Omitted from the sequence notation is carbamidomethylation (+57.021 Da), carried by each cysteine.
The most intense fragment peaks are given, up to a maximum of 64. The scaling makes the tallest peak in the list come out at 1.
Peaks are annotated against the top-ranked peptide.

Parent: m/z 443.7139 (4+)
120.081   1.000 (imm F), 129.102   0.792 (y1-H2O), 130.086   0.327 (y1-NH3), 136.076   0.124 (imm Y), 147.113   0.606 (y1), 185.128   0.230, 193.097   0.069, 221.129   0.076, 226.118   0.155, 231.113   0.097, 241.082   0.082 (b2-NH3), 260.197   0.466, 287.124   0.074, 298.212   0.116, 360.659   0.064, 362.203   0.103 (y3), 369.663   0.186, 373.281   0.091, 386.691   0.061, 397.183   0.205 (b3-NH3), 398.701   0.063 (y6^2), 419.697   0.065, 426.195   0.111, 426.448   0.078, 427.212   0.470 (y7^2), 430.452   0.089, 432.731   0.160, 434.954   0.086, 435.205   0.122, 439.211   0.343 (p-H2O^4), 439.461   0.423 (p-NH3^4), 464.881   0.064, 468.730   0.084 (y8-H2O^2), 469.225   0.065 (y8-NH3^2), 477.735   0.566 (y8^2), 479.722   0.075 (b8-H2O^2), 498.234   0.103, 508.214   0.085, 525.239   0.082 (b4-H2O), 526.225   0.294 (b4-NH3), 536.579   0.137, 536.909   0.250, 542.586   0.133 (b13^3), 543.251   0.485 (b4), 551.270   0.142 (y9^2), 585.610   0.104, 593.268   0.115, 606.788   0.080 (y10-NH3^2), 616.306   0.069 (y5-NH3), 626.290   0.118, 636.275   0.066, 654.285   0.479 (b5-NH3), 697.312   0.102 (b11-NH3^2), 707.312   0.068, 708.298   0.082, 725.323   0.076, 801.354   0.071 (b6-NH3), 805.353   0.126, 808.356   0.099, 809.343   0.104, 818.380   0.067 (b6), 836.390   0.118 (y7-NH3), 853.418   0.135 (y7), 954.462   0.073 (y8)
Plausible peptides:
1. QEREQFTGYRDTNK - 0.99
Modifications: none | Elemental formula: C74H114N24O27 | Share of listed intensity explained: 66% | Protein: Reticulocalbin-3 (LOC113508566, A0A7E5X2Q6) | Measured neutral mass: 1770.826 Da

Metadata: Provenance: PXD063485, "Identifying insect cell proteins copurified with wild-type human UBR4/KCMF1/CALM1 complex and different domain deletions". Taxonomy: Trichoplusia ni. The sample: strain: High Five cells; material: purified recombinant human UBR4/KCMF1/CALM1 complex with copurified insect proteins; extract: HisTrap affinity and size-exclusion purification. The proteins had been digested by trypsin. Fragment spectra were generated by HCD and measured on Orbitrap Exploris 480.